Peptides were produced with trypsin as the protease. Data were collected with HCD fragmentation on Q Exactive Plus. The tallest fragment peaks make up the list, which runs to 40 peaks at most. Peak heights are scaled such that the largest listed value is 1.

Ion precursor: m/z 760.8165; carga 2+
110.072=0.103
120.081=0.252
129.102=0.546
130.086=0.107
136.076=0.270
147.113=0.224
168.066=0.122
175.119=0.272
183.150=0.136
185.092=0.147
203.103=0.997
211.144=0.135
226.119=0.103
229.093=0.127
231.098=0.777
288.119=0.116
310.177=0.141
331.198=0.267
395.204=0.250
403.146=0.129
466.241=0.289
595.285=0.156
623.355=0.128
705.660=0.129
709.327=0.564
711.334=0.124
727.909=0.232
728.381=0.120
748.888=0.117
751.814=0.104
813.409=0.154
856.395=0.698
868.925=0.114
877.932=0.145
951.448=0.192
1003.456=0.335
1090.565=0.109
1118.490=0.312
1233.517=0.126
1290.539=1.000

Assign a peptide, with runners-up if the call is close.
TEGDDFFNEAGYR (confidence 99%)

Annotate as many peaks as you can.
120.081 imm F, 136.076 imm Y, 175.119 y(1), 203.103 a(2), 231.098 b(2), 288.119 b(3), 395.204 y(3), 403.146 b(4), 466.241 y(4), 595.285 y(5), 709.327 y(6), 751.814 precursor-H2O²⁺, 856.395 y(7), 1003.456 y(8), 1118.490 y(9), 1233.517 y(10), 1290.539 y(11)

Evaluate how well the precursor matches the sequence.
m/z calculated: 760.8181. Resulting error: -2.0 ppm.

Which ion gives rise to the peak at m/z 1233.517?
At m/z 1233.517 the ion is y(10), which denotes the last 10 residues (DDFFNEAGYR), charge 1+.

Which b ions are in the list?
b2, b3 and b4.